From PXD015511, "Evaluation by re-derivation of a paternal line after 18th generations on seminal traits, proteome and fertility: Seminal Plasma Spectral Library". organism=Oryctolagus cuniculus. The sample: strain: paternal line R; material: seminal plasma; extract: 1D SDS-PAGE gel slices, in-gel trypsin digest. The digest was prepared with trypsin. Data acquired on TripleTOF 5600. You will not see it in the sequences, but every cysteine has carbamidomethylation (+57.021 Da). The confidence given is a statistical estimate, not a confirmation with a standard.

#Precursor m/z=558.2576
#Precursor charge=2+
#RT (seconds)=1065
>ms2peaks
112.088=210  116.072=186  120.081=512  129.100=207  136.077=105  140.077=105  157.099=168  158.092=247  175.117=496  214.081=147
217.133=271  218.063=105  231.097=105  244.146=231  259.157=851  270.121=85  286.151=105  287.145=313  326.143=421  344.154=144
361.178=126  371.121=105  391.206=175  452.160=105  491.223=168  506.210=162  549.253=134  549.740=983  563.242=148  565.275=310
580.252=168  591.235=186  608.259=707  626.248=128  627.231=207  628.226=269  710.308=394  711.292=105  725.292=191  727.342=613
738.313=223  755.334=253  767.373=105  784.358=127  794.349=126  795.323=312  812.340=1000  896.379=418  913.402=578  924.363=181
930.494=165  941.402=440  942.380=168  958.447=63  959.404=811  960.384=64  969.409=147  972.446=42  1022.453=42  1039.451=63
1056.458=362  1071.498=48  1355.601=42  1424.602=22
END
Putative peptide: RFSCGFGER 0.99
Modified residues: only the fixed ones
Molecular formula: C47H70N16O14S
Calculated monoisotopic mass: 1114.4978 Da
Bonds covered: 7 of 8
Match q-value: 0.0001
Observed mass: 1114.501 Da
Order taken from the database: F2-S3
Assigned peaks:
- 112.088: imm(R-NH3)
- 120.081: imm(F)
- 158.092: y1-NH3
- 175.117: y1
- 286.151: y2-H2O
- 287.145: b2-NH3
- 344.154: y3-NH3
- 361.178: y3
- 391.206: b3
- 452.160: internal FSCG
- 491.223: y4-NH3
- 549.253: precursor-H2O 2+
- 549.740: precursor-NH3 2+
- 565.275: y5
- 591.235: b5-NH3
- 608.259: b5
- 725.292: y6
- 738.313: b6-NH3
- 755.334: b6
- 784.358: a7
- 794.349: b7-H2O
- 795.323: b7-NH3
- 812.340: b7
- 924.363: b8-NH3
- 941.402: b8
- 942.380: y8-NH3
- 959.404: y8